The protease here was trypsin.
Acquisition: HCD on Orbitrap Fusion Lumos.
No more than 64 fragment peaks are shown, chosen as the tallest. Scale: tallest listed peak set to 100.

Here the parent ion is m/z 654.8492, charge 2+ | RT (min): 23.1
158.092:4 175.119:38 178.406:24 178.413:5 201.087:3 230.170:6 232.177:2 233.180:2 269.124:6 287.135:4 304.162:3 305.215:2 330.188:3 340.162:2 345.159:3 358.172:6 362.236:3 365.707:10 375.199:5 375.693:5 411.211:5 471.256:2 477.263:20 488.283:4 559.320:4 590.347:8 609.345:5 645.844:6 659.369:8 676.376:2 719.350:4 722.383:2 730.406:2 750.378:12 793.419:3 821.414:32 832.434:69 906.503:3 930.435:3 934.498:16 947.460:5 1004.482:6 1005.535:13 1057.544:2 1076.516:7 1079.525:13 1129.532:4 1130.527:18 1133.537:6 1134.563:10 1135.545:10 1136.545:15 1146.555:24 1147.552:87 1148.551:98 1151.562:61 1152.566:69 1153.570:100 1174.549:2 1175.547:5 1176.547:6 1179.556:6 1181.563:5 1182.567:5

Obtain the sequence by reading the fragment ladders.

Neutral precursor mass: 1307.684 Da, from m/z 654.8492 at charge 2+.

Reading the y ions from the C-terminus, with water plus a proton (19.018) as the start:
y1 175.119: +156.101 = R
y2 304.162: +129.043 = E
y3 375.199: +71.037 = A
y4 488.283: +113.084 = L/I
y5 559.320: +71.037 = A
y6 719.350: +160.030 = C(+57.02)
y7 832.434: +113.084 = L/I
y8 947.460: +115.026 = D
The gap from the last y ion to the whole peptide (MH+) is 361.23, which corresponds to G with the terminal +304.21

Stepping through the b ions from the N-terminus, beginning from a proton (1.007):
b1 362.236: +361.229 = G with the terminal +304.21
b2 477.263: +115.027 = D
b3 590.347: +113.084 = L/I
b4 750.378: +160.031 = C(+57.02)
b5 821.414: +71.036 = A
b6 934.498: +113.084 = L/I
b7 1005.535: +71.037 = A
Between the last b ion and the whole peptide (MH+ - H2O): 285.15 = a gap that fits E + R, or V + W (order open)

The matched peptide is [TMTpro]-GDLC[Carbamidomethyl]ALAER, calculated mass 1307.683 Da. Note that the steps do not separate L from I.

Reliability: 99%
Fragment matches: y1 = 175.119, y2 = 304.162, y3 = 375.199, y4 = 488.283, y5 = 559.320, y6 = 719.350, y7 = 832.434, y8 = 947.460, b1 = 362.236, b2 = 477.263, b3 = 590.347, b4 = 750.378, b5 = 821.414, b6 = 934.498, b7 = 1005.535, y1-NH3 = 158.092, y2-NH3 = 287.135, y3-NH3 = 358.172, y4-NH3 = 471.256, y8-NH3 = 930.435, a4 = 722.383, a5 = 793.419, a6 = 906.503, parent-H2O^2+ = 645.844, internal LC[Carbamidomethyl]A = 345.159, intact tag = 305.215